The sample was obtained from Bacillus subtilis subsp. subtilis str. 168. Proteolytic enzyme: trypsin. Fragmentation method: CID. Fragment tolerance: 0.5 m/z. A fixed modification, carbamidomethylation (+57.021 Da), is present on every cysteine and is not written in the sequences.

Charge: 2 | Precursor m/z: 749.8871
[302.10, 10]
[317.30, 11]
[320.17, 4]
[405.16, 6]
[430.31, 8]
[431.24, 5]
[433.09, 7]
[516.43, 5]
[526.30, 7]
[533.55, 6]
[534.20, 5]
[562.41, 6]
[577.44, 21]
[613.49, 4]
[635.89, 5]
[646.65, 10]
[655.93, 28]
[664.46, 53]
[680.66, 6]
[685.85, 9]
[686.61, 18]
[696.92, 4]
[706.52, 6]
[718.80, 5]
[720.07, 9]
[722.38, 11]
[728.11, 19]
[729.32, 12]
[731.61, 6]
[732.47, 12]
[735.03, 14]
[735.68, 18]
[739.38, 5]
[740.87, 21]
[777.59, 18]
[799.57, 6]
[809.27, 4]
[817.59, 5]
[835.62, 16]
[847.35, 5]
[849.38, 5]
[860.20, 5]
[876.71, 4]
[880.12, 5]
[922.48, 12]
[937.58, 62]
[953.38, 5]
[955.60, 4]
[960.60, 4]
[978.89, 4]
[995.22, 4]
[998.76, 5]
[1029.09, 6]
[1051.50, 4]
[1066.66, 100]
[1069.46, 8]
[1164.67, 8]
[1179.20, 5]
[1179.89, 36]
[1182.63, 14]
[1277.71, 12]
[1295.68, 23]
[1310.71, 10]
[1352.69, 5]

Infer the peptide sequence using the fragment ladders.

For precursor m/z 749.8871 and charge 2+: neutral mass 1497.760 Da.

y ions, from the C-terminus, starting at water plus a proton (19.018):
y 317.30: +298.28 = a gap, not read here
y 430.31: +113.01 = L/I
y 577.44: +147.13 = F
y 664.46: +87.02 = S
y 777.59: +113.13 = L/I
y 937.58: +159.99 = C(+57.02)
y 1066.66: +129.08 = E
y 1179.89: +113.23 = L/I
y 1310.71: +130.82 = M
MH+ - last y ion: 188.06 = possibly G + M, or S + T

From the N-terminus, the b series, with one proton (1.007) as its origin:
b 320.17: +319.16 = possibly R + Y
b 562.41: +242.24 = possibly E + L/I, or K/Q + N
b 722.38: +159.97 = C(+57.02)
b 922.48: +200.10 = possibly A + E, or L/I + S, or T + V
b 1069.46: +146.98 = F
b 1182.63: +113.17 = L/I
b 1295.68: +113.05 = L/I
b 1352.69: +57.01 = G
Between the last b ion and the whole peptide (MH+ - H2O): 128.07 = K/Q

Partial sequence: {188.06}MLECLSFLLG(K/Q). Read L as L or I.

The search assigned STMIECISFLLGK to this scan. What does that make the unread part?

188.06 = ST (calculated 188.080)
Peptide mass: 1497.757 Da (calculated).

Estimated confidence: 0.99
Explained peaks: b3-H2O (302.10); y3 (317.30); b3 (320.17); y4 (430.31); b5 (562.41); y5 (577.44); y11^2+ (655.93); y6 (664.46); y12^2+ (706.52); b6 (722.38); parent-H2O^2+ (740.87); y7 (777.59); b8 (922.48); y8 (937.58); b9-H2O (1051.50); y9 (1066.66); b9 (1069.46); b10-H2O (1164.67); y10 (1179.89); b10 (1182.63); b11-H2O (1277.71); b11 (1295.68); y11 (1310.71); b12 (1352.69)